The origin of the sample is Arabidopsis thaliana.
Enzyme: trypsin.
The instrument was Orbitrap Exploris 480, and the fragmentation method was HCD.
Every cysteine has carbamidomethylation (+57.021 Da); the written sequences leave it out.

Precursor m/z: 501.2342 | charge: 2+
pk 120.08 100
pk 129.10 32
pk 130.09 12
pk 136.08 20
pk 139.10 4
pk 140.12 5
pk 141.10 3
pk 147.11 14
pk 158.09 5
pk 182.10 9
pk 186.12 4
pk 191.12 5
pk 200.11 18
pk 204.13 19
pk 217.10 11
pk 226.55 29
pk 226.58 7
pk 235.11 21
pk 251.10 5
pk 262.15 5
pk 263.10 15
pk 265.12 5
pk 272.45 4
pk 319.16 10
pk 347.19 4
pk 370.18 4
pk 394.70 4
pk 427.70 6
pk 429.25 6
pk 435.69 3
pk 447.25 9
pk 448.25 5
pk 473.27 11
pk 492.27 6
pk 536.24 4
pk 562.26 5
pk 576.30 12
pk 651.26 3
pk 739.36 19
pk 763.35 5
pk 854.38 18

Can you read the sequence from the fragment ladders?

Charge 2+ and m/z 501.2342 put the neutral mass of the precursor at 1000.454 Da.

y series, C-terminal end first, starting from the mass of water plus a proton (19.018):
y1 147.11: +128.09 = K
y2 204.13: +57.02 = G
y3 319.16: +115.03 = D
y5 576.30: +257.14 = a gap consistent with E + K, or R + T
y6 739.36: +163.06 = Y
y7 854.38: +115.02 = D
Mass difference, last y ion to MH+: 147.08 = F

Sequence with mass gaps: FDY[257.14 Da]DGK.

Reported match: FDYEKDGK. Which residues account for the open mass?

The gap of 257.14 is EK, calculated 257.138.
The peptide's calculated mass is 1000.450 Da.

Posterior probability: 99%
Labelled peaks:
* 120.08 = F immonium
* 129.10 = y1-H2O
* 130.09 = y1-NH3
* 136.08 = Y immonium
* 147.11 = y1
* 186.12 = y2-H2O
* 204.13 = y2
* 235.11 = a2
* 263.10 = b2
* 319.16 = y3
* 370.18 = y6^2
* 427.70 = y7^2
* 536.24 = internal DYEK
* 576.30 = y5
* 739.36 = y6
* 854.38 = y7